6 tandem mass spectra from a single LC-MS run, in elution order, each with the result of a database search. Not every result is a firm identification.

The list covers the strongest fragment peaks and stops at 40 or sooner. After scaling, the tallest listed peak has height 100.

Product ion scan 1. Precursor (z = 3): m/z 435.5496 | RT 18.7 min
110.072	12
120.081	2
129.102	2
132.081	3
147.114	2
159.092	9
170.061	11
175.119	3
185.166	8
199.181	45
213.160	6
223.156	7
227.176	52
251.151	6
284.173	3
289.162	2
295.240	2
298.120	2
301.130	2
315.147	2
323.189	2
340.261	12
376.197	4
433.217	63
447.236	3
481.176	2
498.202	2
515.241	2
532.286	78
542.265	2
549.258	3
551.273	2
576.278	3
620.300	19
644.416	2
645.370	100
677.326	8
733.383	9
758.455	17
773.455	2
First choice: WQEALTEYHK
Match probability: 0.90
Protein: TPR domain protein/response regulator receiver domain protein (DVU_2937, Q727B8); Location: 351-360; Order taken from the database: W1-Q2, E3-L5
Annotation: {"110.072": "immonium H", "159.092": "immonium W", "677.326": "y5", "576.278": "y4", "447.236": "y3", "284.173": "y2", "498.202": "b4-NH3", "315.147": "b2", "147.114": "y1", "298.120": "b2-NH3", "129.102": "y1-H2O"}
Probable second peptide in the scan: ILIVGSGGR [z=2] - y1 175.119, b2 227.176, y3 289.162, b3 340.261, y4 376.197, y5 433.217, y6 532.286, y7 645.370, y8 758.455

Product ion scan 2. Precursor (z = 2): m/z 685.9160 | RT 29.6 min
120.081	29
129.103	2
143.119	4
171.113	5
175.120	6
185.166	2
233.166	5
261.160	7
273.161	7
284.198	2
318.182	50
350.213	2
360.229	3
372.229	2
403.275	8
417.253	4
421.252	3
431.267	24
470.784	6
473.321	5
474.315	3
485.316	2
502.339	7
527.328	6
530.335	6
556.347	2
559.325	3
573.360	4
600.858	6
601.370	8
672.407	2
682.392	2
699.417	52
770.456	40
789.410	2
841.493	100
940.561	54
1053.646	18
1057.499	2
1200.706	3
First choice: GLFLVAAPEGLKR
Match probability: 0.99
Protein: Uracil phosphoribosyltransferase (upp, Q72DA4); Location: 156-168; Order taken from the database: G1-L2, P8-E9, G10-K12
Annotation: {"841.493": "y8", "940.561": "y9", "699.417": "y6", "318.182": "b3", "770.456": "y7", "120.081": "immonium F", "431.267": "b4", "1053.646": "y10", "601.370": "b6", "403.275": "a4", "502.339": "a5", "261.160": "int. LF", "527.328": "y10++", "470.784": "y9++", "600.858": "y11++", "175.120": "y1", "530.335": "b5", "233.166": "int. LF-CO", "473.321": "y4", "171.113": "b2", "143.119": "a2", "421.252": "y8++", "360.229": "int. FLV", "1200.706": "y11", "350.213": "y6++", "682.392": "y6-NH3", "284.198": "int. LVA", "672.407": "b7"}

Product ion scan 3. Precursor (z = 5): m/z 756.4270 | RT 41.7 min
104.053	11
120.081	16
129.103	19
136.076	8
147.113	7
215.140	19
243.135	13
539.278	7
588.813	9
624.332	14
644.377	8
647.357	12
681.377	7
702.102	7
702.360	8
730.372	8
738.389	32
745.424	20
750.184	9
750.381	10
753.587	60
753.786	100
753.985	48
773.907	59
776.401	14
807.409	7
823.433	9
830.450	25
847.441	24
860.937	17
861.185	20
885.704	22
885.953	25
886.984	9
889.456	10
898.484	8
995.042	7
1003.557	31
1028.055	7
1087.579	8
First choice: ANGREAVEHIVALDAILPIVNKGNPVDNLTIDQLR
Match probability: 0.90
Protein: Phosphate-binding protein (pstS, Q728X5); Location: 92-126; Order taken from the database: A1-I10, L13-D14, P18-I19, V20-V26, D27-L29, I31-R35
Annotation: {"773.907": "b15++", "738.389": "b14++", "1003.557": "y18++", "830.450": "b16++", "745.424": "y6", "624.332": "b12++", "886.984": "b17++", "588.813": "b11++", "898.484": "y16++", "644.377": "y5", "1087.579": "y9", "995.042": "y18-NH3++", "539.278": "b10++"}

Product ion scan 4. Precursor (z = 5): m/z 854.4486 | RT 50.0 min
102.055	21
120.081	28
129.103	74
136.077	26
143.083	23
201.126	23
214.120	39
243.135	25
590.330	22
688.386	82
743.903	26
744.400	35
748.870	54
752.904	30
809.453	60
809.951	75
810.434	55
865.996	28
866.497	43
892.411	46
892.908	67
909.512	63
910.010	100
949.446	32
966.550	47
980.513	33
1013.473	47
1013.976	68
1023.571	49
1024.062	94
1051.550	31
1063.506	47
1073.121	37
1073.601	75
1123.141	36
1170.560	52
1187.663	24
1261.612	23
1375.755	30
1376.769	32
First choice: DYKDFDMNGNKVGIGQLEVVDLSILEPVKAGLYEEITR
Match probability: 0.60
Annotation: {"910.010": "y16++ isotope", "688.386": "y12++", "809.951": "y14++ isotope", "909.512": "y16++", "809.453": "y14++", "1023.571": "y18++", "866.497": "y15++ isotope", "744.400": "y13-NH3++", "980.513": "y8", "1376.769": "y12 isotope", "1051.550": "y9", "1375.755": "y12", "752.904": "y13++", "865.996": "y15++", "120.081": "immonium F", "743.903": "y13-H2O++", "136.077": "immonium Y", "590.330": "y10++", "102.055": "immonium E"}

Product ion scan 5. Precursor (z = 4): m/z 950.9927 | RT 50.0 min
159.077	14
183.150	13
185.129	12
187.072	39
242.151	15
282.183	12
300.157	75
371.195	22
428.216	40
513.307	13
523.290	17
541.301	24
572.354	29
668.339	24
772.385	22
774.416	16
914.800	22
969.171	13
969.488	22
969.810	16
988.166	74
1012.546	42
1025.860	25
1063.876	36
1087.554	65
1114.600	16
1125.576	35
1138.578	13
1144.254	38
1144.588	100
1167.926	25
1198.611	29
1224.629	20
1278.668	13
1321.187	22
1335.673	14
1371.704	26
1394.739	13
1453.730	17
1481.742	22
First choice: DALAGLANLGYGEEEASHVLKDVLHGEPDLDVGGALR
Match probability: 0.90
Protein: Holliday junction branch migration complex subunit RuvA (ruvA, Q729U3); Location: 156-192; Order taken from the database: D1-A2, G10-Y11, G12-E13, E14-D22, V23-L24, G26-E27, P28-D31, V32-R37
Annotation: {"1144.588": "y33+++ isotope", "300.157": "b3", "988.166": "y28+++", "1087.554": "y31+++", "1012.546": "y10", "428.216": "b5", "187.072": "b2", "1144.254": "y33+++", "1063.876": "y30+++", "1198.611": "y12", "572.354": "y6", "1371.704": "y26++", "1167.926": "y34+++", "1025.860": "y29+++", "668.339": "y13++", "541.301": "b6", "371.195": "b4", "1481.742": "y28++", "914.800": "y26+++", "1224.629": "b24-H2O++", "523.290": "b6-H2O", "774.416": "y15++", "242.151": "int. LAG", "1335.673": "y13", "159.077": "a2", "1278.668": "y24++", "513.307": "a6", "185.129": "int. AL"}

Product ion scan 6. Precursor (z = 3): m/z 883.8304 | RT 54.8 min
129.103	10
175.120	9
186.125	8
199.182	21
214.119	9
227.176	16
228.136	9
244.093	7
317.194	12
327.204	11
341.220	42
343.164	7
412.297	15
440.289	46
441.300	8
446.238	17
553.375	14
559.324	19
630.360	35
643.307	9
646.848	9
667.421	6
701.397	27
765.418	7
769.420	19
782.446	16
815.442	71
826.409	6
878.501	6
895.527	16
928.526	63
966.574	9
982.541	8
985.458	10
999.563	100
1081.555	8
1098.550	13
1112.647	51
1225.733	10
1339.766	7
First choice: IINVINDIADQTNLLALNAAIEAAR
Match probability: 0.99
Order taken from the database: D10-T12
Annotation: {"999.563": "y10", "815.442": "y8", "928.526": "y9", "1112.647": "y11", "440.289": "b4", "341.220": "b3", "630.360": "y6", "701.397": "y7", "199.182": "a2", "559.324": "y5", "446.238": "y4", "227.176": "b2", "782.446": "b7", "895.527": "b8", "412.297": "a4", "553.375": "b5", "317.194": "y3", "327.204": "int. INV", "1225.733": "y12", "175.120": "y1", "214.119": "int. NV", "228.136": "int. IN", "966.574": "b9", "982.541": "y10-NH3", "186.125": "int. NV-CO", "343.164": "int. IND", "1339.766": "y13", "244.093": "int. DQ", "765.418": "b7-NH3", "667.421": "b6", "878.501": "b8-NH3"}

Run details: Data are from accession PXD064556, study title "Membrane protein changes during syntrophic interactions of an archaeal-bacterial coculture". The study covers Nitratidesulfovibrio vulgaris str. Hildenborough and Methanococcus maripaludis S2. Protein digestion was performed with trypsin. Instrument used: Orbitrap Exploris 480. Fragmentation used: HCD.